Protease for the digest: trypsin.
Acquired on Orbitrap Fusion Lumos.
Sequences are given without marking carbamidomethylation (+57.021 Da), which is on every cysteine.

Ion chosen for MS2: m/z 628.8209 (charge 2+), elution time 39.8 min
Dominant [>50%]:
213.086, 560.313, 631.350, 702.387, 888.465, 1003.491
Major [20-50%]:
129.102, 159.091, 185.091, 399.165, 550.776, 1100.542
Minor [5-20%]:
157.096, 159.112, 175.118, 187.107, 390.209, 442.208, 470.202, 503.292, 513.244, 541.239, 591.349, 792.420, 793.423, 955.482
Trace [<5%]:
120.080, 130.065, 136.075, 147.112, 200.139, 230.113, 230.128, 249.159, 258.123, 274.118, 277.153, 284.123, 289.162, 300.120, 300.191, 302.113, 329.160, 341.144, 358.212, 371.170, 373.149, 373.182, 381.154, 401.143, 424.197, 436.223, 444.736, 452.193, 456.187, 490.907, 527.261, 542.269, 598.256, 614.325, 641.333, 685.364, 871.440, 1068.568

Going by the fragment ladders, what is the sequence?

A neutral mass of 1255.627 Da follows from the precursor at m/z 628.8209 with charge 2+.

With water plus a proton (19.018) as the starting point, the y ladder from the C-terminus reads:
y1 175.118: +156.100 = R
y2 289.162: +114.044 = N
y3 390.209: +101.047 = T
y4 503.292: +113.083 = L/I
y5 560.313: +57.021 = G
y6 631.350: +71.037 = A
y7 702.387: +71.037 = A
y8 888.465: +186.078 = W
y9 1003.491: +115.026 = D
y10 1100.542: +97.051 = P
From the final y ion to the full peptide (MH+): 156.09 = possibly R, or G + V

Result: <156.09>PDWAAGLTNR, incomplete where a mass is shown. L is written for L/I.

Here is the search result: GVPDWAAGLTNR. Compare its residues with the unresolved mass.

156.09 Da is GV, whose residues add up to 156.090.
The whole peptide comes to 1255.631 Da, against 1255.627 measured.

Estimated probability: 99%
Peak identities: 129.102 is a(2)+; 157.096 is b(2)+; 159.091 is imm(W); 175.118 is y(1)+; 185.091 is int. PD-CO; 213.086 is int. PD; 230.128 is int. WA-CO; 258.123 is int. WA; 274.118 is int. DW-CO; 289.162 is y(2)+; 302.113 is int. DW; 329.160 is int. WAA; 373.149 is int. DWA; 373.182 is y(3)-NH3+; 390.209 is y(3)+; 399.165 is int. PDW; 436.223 is y(8)-NH3++; 444.736 is y(8)++; 470.202 is int. PDWA; 503.292 is y(4)+; 541.239 is int. PDWAA; 550.776 is y(10)++; 560.313 is y(5)+; 598.256 is int. PDWAAG; 614.325 is y(6)-NH3+; 631.350 is y(6)+; 685.364 is y(7)-NH3+; 702.387 is y(7)+; 871.440 is y(8)-NH3+; 888.465 is y(8)+; 1003.491 is y(9)+; 1100.542 is y(10)+
Likely co-fragmented peptide: SVLYSNPFISK, 2+, precursor 627.84. Ions: 147.112 is y(1)+; 187.107 is b(2)+; 300.191 is b(3)+; 591.349 is y(5)+; 792.420 is y(7)+; 955.482 is y(8)+; 1068.568 is y(9)+